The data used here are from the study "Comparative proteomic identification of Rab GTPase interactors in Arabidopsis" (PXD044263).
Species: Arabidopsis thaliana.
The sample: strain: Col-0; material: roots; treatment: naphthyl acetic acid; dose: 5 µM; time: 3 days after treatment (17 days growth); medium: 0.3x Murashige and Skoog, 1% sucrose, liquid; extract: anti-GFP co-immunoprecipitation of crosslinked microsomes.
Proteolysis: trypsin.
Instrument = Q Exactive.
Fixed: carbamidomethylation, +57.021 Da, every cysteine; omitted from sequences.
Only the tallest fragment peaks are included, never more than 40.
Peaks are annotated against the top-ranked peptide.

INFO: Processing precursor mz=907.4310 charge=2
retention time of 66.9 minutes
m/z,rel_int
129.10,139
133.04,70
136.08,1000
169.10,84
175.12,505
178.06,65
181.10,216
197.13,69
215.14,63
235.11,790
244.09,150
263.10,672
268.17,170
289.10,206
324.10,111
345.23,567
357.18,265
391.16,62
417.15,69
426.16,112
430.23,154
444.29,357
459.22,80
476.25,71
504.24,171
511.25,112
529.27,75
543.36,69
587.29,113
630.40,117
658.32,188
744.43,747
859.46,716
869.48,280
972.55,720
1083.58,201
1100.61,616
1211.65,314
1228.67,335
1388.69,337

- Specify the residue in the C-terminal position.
  Residue: arginine (R).

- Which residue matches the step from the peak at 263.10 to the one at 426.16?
  The gap equals 163.06 and corresponds to tyrosine (Y), which has a residue mass of 163.06.

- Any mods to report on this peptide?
  No, nothing to report.

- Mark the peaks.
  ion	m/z
imm. C(cam)	133.04
imm. Y	136.08
y1+	175.12
a2+	235.11
b2+	263.10
internal CQ	289.10
internal YC	324.10
y3+	345.23
internal QLD	357.18
internal CQQ	417.15
b3+	426.16
y8++	430.23
y4+	444.29
y5+	543.36
y6+	630.40
y7+	744.43
y8+	859.46
y9+	972.55
y10-NH3+	1083.58
y10+	1100.61
y11-NH3+	1211.65
y11+	1228.67
y12+	1388.69

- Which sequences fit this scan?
  DFYCQQLDNSVVGIR
ID confidence: 99%
Not ruled out: n/a

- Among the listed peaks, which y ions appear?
  y1, y3, y4, y5, y6, y7, y8, y9, y10, y11 and y12.

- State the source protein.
  Rab-GAP TBC domain-containing protein (C24_LOCUS440, A0A5S9SKZ1), residues 314 to 328 (shared; other genes: 4).

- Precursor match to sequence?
  The theoretical m/z is 907.4305, which gives an error of +0.5 ppm.

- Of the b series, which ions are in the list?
  b2 and b3.